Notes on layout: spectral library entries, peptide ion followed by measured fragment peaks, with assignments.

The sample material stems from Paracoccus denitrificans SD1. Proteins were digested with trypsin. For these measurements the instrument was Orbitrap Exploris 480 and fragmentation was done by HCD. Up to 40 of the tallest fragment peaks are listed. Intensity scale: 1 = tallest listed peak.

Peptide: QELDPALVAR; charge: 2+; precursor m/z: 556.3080
84.045,0.066 = imm E-H2O
86.097,0.292 = imm L/I
97.362,0.026
101.071,0.076 = a_1
129.066,0.035
167.081,0.013
169.097,0.033 = int. PA
175.119,0.078 = y_1
183.113,0.025
195.076,0.045
212.103,0.110
213.087,0.069 = int. DP
229.117,0.080 = int. LD
230.113,0.130 = a_2
240.098,0.168 = b_2-H2O
241.081,0.076 = b_2-NH3
246.155,0.070 = y_2
258.108,0.118 = b_2
282.181,0.032 = int. PAL
313.702,0.306 = y_6^2
326.170,0.023 = int. LDP
345.224,0.094 = y_3
353.183,0.048 = b_3-H2O
354.164,0.057 = b_3-NH3
371.194,0.029 = b_3
405.177,0.013
423.187,0.051
458.308,0.081 = y_4
468.209,0.213 = b_4-H2O
469.202,0.062
529.346,0.065 = y_5
538.298,0.021
547.303,0.365 = prec-H2O^2
566.247,0.021 = b_5-NH3
609.372,0.013 = y_6-NH3
626.398,1.000 = y_6
626.506,0.013
741.425,0.165 = y_7
854.508,0.225 = y_8
983.549,0.039 = y_9
Confidence: secure

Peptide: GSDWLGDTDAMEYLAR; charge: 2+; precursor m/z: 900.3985
130.065,0.027
137.951,0.053
138.062,0.020
159.092,0.399 = imm W
175.119,0.064 = y_1
187.087,0.016
242.077,0.060 = b_3-H2O
246.156,0.055 = y_2
260.088,0.071 = b_3
272.176,0.064 = int. WL-CO
274.119,0.063 = int. DW-CO
284.102,0.016
300.171,0.043 = int. WL
302.113,0.086 = int. DW
328.150,0.052
359.240,0.039 = y_3
373.173,0.032
400.160,0.024
401.144,0.025
418.172,0.200 = a_4
428.157,0.030 = b_4-H2O
446.167,0.125 = b_4
486.235,0.031
513.244,0.039
514.230,0.044
522.303,0.077 = y_4
531.256,0.107 = a_5
541.240,0.035 = b_5-H2O
542.230,0.016
559.251,0.090 = b_5
651.348,0.056 = y_5
782.386,0.064 = y_6
853.424,0.146 = y_7
968.449,0.113 = y_8
1069.498,0.220 = y_9
1184.525,0.146 = y_10
1223.536,0.056 = y_11-H2O
1241.547,1.000 = y_11
1336.619,0.020 = y_12-H2O
1354.631,0.289 = y_12
Confidence: secure

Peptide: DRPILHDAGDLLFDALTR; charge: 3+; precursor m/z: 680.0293
175.119,0.078 = y_1
226.118,0.045
253.093,0.039 = int. HD
255.108,0.044 = b_2-NH3
272.134,0.050 = b_2
352.713,0.039
366.710,0.146 = b_6^2
388.232,0.046
420.739,0.096
424.224,0.437 = b_7^2
459.743,0.164 = b_8^2
460.293,0.217
482.273,0.061 = b_4
488.253,0.203 = b_9^2
536.760,0.046 = b_10-H2O^2
545.767,1.000 = b_10^2
567.357,0.059 = a_5
574.329,0.062
575.314,0.220 = y_5
577.323,0.066
588.312,0.108
595.356,0.277 = b_5
602.309,0.305 = b_11^2
658.850,0.095 = b_12^2
674.356,0.042 = prec-NH3^3
722.381,0.553 = y_6
732.415,0.072 = b_6
788.466,0.075
789.898,0.051 = b_14^2
835.467,0.352 = y_7
948.549,0.165 = y_8
1016.570,0.047
1063.574,0.081 = y_9
1087.612,0.114
1090.533,0.080 = b_10
1120.600,0.180 = y_10
1191.634,0.144 = y_11
1200.694,0.042
1203.610,0.050 = b_11
1306.663,0.088 = y_12
Confidence: secure